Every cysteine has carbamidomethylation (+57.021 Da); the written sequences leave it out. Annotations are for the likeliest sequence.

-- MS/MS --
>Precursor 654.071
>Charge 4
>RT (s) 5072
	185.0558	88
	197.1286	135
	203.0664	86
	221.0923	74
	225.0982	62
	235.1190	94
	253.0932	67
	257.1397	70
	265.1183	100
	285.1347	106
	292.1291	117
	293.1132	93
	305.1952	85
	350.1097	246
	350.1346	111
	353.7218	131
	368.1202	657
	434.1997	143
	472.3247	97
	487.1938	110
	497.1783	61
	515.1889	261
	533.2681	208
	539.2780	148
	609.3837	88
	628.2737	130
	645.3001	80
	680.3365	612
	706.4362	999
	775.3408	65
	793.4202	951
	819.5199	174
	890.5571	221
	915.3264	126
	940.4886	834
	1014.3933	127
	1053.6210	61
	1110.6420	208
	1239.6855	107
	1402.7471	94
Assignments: 472.3247 (y4) | 609.3837 (y5) | 305.1952 (y5²⁺) | 706.4362 (y6) | 353.7218 (y6²⁺) | 819.5199 (y7) | 890.5571 (y8) | 1053.6210 (y9) | 1110.6420 (y10) | 1239.6855 (y11) | 1402.7471 (y12) | 203.0664 (b2) | 185.0558 (b2-H2O) | 292.1291 (int(GYA)) | 350.1346 (int(YEG))
Candidates, best first:
1. DSGDGVTHM[Oxidation]VPVYEGYALPHAILR: 80%
2. something else: 20%
Precursor neutral mass: 2612.255 Da

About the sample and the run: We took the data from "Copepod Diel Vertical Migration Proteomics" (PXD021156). For digestion, trypsin was used. Mass spectrometer: Q Exactive. Fragmentation method: HCD.